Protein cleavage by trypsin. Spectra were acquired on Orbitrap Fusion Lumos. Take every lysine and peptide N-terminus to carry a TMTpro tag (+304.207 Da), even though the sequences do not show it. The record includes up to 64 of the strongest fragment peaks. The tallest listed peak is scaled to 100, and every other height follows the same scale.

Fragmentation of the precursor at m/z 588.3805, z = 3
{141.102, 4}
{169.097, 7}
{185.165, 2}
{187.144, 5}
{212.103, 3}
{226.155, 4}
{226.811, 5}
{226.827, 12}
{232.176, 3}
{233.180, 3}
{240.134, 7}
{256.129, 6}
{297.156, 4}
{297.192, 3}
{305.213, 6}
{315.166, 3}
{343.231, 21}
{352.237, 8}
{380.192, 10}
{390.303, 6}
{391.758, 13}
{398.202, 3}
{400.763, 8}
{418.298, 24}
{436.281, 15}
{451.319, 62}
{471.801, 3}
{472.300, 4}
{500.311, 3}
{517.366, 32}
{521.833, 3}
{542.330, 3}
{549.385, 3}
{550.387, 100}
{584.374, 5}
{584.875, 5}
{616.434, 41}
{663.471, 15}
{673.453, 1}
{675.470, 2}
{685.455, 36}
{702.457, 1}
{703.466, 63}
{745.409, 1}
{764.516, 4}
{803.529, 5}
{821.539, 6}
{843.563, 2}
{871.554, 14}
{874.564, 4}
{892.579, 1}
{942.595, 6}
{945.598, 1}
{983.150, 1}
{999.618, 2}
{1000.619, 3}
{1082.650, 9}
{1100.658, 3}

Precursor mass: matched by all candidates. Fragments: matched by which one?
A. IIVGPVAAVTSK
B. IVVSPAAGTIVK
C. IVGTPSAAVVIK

Option B. The b and y ion matches total 2 for A, 14 for B and 5 for C.

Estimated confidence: confident
Fragment matches:
internal-PA-CO	141.10
internal-PA	169.10
internal-PAA	240.13
internal-SPA	256.13
internal-PAAG	297.16
tag ion	305.21
a1	390.30
internal-PAAGT	398.20
b1	418.30
y1	451.32
b2	517.37
y8-H2O++	521.83
y2	550.39
b3	616.43
y3	663.47
a4	675.47
b4-H2O	685.46
b4	703.47
y4	764.52
y5-H2O	803.53
y5	821.54
a6	843.56
b6	871.55
y6-H2O	874.56
y6	892.58
b7	942.60
y7-H2O	945.60
b8	999.62
b9-H2O	1082.65
b9	1100.66